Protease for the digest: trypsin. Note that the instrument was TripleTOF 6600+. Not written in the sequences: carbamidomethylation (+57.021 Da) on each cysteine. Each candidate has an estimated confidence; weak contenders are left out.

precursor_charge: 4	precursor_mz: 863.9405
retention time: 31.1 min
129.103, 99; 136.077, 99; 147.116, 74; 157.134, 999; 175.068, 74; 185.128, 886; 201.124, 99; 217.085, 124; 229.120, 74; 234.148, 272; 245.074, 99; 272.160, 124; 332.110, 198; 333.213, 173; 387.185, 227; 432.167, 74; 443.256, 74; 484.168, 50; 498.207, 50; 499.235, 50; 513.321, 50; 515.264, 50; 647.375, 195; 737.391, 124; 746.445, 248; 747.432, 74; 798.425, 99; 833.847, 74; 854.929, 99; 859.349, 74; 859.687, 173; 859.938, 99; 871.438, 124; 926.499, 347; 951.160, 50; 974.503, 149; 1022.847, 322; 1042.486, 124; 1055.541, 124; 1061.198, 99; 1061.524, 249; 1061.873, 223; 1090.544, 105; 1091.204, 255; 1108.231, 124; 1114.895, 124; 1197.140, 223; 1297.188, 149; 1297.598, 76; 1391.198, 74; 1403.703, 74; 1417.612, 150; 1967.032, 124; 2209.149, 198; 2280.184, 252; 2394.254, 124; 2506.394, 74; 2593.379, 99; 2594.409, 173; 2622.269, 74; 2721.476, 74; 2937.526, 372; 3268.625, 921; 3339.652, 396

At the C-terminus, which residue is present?
Lysine, i.e. K.

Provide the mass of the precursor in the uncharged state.
Neutral mass: 3451.733 Da; formula: (m/z − 1.00728) × 4.

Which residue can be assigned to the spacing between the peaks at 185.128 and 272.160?
A difference of 87.032 is observed; it matches serine (S), residue mass 87.032.

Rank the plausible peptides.
LASDESEQSLLANKDAAIRDEYSSLVSQVVSK
Chance of being right: 0.99
Alternative assignments: none found

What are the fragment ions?
129.103 y1-H2O, 136.077 Imm-Y, 157.134 a2, 185.128 b2, 201.124 SL internal, 234.148 y2, 272.160 b3, 332.110 SDE internal, 333.213 y3, 387.185 b4, 647.375 y6, 746.445 y7, 798.425 y22+++, 859.687 precursor-NH3++++, 859.938 precursor-NH3++++ iso1, 926.499 y17++, 1022.847 y28+++, 1042.486 b10-H2O, 1055.541 b20-H2O++, 1061.198 y29+++, 1061.524 y29+++ iso1, 1197.140 y22++, 1297.188 y24++, 1297.598 b24++, 1403.703 b26++, 1967.032 y18, 2209.149 y20, 2280.184 y21, 2506.394 y23, 2593.379 y24, 2721.476 y25, 2937.526 y27, 3268.625 y30, 3339.652 y31

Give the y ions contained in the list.
y2, y3, y6, y7, y17, y18, y20, y21, y22, y23, y24, y25, y27, y28, y29, y30 and y31.

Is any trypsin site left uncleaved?
No cut occurred after K14 and R19, so the count is 2.

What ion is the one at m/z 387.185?
The ion b4 accounts for m/z 387.185: the first 4 residues (LASD), charge 1+.

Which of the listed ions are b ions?
b2, b3, b4, b24 and b26.